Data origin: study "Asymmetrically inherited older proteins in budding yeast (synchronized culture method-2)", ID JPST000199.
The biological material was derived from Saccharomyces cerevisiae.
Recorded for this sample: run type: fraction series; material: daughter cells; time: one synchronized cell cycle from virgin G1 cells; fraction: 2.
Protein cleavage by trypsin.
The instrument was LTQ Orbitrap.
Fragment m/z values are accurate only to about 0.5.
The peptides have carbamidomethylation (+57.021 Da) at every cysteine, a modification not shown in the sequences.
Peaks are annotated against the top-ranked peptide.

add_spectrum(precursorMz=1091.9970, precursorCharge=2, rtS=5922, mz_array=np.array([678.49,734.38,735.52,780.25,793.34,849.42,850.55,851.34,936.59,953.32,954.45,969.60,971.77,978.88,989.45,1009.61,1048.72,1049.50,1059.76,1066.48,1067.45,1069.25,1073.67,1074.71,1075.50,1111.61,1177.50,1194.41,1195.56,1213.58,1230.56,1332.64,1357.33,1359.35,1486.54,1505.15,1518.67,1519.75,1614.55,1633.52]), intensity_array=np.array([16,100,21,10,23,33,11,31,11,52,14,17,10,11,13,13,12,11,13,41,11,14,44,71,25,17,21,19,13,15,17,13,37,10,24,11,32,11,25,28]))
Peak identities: 780.25 -> y6+, 851.34 -> y7+ +A, 1111.61 -> y9+ +FI, 1518.67 -> y12+ +PYF, 1633.52 -> y13+ +D, 1048.72 -> y17++, 1332.64 -> b11+, 734.38 -> a7+, 1519.75 -> y12+ isotope
First choice: STVVYDPYFFIACNDESR 0.90
Modifications: only the fixed ones
Formula: C98H139N23O32S
Calculated mass: 2181.9677 Da
Precursor error: +5.4 ppm
Matched intensity: 28%
Cleavages seen: 6 of 17
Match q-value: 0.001
Protein match: DNA polymerase epsilon catalytic subunit A (POL2, P21951)
Residues: 131-148
Protein's organism: Saccharomyces cerevisiae
Neutral mass: 2181.979 Da
Stretches of unproven order: T2-Y5, P7-F9, F10-I11, C13-R18